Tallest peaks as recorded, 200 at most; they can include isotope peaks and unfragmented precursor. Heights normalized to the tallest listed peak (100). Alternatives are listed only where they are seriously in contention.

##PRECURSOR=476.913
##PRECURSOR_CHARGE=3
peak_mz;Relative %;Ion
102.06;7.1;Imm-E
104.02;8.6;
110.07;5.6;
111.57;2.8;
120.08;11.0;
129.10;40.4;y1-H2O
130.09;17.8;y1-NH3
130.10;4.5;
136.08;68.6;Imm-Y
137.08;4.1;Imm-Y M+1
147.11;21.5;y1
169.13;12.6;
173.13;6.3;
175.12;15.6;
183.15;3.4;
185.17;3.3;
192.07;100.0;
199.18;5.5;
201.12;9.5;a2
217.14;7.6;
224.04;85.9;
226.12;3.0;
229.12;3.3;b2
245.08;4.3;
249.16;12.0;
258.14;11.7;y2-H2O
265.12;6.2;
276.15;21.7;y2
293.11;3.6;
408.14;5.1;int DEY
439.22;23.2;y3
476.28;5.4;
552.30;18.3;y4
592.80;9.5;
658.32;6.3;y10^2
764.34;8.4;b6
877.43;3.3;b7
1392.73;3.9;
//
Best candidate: LDKDEYLIYEK [near certain]
Mods: none
Calculated monoisotopic mass: 1427.7184 Da
Bonds covered: 7 of 10
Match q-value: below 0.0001
Species: Bacillus subtilis
Observed mass: 1427.717 Da

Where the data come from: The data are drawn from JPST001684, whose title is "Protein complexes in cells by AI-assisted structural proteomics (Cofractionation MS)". The origin of the sample is Bacillus subtilis subsp. subtilis str. 168. The sample: strain: 168. The proteins underwent trypsin digestion. The mass spectrometer was Q Exactive.